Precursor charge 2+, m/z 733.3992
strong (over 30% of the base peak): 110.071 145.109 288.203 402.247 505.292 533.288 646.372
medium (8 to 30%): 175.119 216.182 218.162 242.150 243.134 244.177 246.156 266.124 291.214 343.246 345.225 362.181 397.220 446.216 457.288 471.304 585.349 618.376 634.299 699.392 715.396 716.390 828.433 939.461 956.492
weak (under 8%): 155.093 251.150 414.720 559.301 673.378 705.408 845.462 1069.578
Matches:
1) (+144.10)-VVQNNEQLHQL | confident, 99%
Mods: an iTRAQ 4-plex tag on the N-terminus
Calculated mass: 1464.7807 Da
Precursor error: +2.2 ppm
Intensity explained: 33%
Bond coverage: 8 of 10
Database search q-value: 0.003
Measured neutral mass: 1464.784 Da
Residues whose order the peaks leave open: H9-L11
Fragment annotation: 397.220 [y3] | 244.177 [b1] | 343.246 [b2] | 471.304 [b3] | 585.349 [b4] | 699.392 [b5] | 828.433 [b6] | 956.492 [b7] | 1069.578 [b8] | 242.150 [y2-H2O] | 243.134 [y2-NH3] | 939.461 [b7-NH3] | 216.182 [a1] | 110.071 [imm. H] | 145.109 [whole tag]

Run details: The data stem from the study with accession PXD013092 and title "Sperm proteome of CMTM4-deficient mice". Species sampled: Mus musculus. Cmtm4 knockout mice made by CRISPR-Cas9 show male infertility. Sperm proteins from pooled knockout and wild-type mice were compared by iTRAQ-labelled quantitative proteomics. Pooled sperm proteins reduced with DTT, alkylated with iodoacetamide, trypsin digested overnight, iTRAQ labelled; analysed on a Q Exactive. Conditions of this sample: material: sperm; itraq mix: Cmtm4 knockout and wild type. The proteins had been digested by trypsin. The data come from Q Exactive.